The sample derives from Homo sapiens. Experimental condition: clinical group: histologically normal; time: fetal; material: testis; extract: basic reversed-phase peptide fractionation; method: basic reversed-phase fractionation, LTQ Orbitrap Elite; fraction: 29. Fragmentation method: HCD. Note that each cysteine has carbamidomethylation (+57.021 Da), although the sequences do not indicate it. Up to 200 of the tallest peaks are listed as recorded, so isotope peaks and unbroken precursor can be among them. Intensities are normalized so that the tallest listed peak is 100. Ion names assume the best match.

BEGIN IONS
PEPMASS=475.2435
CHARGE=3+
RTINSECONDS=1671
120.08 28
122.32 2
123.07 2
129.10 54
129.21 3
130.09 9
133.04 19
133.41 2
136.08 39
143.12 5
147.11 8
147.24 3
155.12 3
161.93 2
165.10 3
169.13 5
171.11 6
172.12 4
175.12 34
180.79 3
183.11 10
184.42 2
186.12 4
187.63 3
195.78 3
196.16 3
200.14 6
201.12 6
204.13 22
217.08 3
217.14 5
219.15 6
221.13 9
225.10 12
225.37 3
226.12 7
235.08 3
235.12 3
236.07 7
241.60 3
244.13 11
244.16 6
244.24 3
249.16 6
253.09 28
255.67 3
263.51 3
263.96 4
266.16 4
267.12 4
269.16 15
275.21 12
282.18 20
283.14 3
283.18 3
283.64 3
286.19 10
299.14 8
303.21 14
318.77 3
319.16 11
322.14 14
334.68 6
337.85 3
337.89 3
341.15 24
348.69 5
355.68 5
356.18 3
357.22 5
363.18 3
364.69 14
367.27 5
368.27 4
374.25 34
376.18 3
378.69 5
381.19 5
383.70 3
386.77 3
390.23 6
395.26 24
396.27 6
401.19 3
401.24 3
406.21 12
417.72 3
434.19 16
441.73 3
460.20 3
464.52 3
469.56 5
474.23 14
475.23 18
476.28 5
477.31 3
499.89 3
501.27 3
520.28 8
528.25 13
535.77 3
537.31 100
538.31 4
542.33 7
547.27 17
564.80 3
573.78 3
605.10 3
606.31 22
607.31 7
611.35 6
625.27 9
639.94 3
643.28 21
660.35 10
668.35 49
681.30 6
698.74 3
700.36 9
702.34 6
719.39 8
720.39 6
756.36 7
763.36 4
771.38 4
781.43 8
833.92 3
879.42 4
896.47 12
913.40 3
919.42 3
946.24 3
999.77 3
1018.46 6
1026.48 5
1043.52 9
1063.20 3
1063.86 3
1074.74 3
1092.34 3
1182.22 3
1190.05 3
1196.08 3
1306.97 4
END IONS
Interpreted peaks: y1 at 175.12 | y2 at 303.21 | y3 at 374.25 | y3^2 at 187.63 | y4 at 537.31 | y4^2 at 269.16 | y5 at 668.35 | y5^2 at 334.68 | y6 at 781.43 | y7 at 896.47 | y8 at 1043.52 | b2 at 253.09 | b3 at 381.19 | b4 at 528.25 | b5 at 643.28 | b5^2 at 322.14 | b6 at 756.36 | b6^2 at 378.69 | y2-17 at 286.19 | y3-17 at 357.22 | y4-17 at 520.28 | b2-18 at 235.08 | b3-18 at 363.18 | b5-18 at 625.27 | a2 at 225.10 | parent-17^3 at 469.56 | int AK at 200.14 | int HK at 266.16 | int FDL at 376.18 | imm(F) at 120.08 | imm(Y) at 136.08 | y4+i at 538.31
First choice: DHKFDLMYAKR 0.99
Mods: none | Chemical formula: C64H98N18O17S | Theoretical neutral mass: 1422.7078 Da | Error: +0.6 ppm | Share of listed intensity explained: 42% | Bonds covered: 9 of 10 | Residues whose order the peaks leave open: D1-H2